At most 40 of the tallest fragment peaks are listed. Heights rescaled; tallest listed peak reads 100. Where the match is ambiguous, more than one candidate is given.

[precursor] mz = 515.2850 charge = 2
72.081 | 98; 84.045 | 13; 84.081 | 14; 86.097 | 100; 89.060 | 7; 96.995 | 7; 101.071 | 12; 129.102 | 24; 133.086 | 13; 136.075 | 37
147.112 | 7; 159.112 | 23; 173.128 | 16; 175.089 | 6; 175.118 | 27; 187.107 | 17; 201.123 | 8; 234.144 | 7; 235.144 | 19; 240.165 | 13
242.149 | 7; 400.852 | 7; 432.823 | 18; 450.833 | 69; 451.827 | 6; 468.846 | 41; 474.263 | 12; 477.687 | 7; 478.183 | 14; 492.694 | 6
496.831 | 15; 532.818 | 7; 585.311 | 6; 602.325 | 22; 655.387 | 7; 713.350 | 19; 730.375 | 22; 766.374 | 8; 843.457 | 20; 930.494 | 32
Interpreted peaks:
86.097 → imm. L/I
72.081 → imm. V
930.494 → y_8
159.112 → a_2
602.325 → y_5
730.375 → y_6
843.457 → y_7
713.350 → y_6-NH3
187.107 → b_2
173.128 → int(SL-CO)
240.165 → y_2
84.045 → imm. Q-NH3
101.071 → imm. Q
474.263 → y_4
201.123 → int(SL)
242.149 → int(LQ)
Possible peptides:
1. VSLQQSFSK(+6.02) (prob. 99%)
Modified residues: a heavy SILAC label on K9
Formula: C39[13C]6H74N12O15
Theoretical neutral mass: 1028.5598 Da
Mass error: -4.2 ppm
Matched intensity: 53%
Bond coverage: 6 of 8
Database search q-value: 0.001
Taxon: Mus musculus

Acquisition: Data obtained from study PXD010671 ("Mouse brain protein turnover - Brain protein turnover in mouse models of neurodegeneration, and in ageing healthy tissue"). The sample comes from Mus musculus. Sample details: medium: heavy lysine (13C6-lysine) diet. The sample was digested using trypsin. Run on Q Exactive, fragmented with HCD.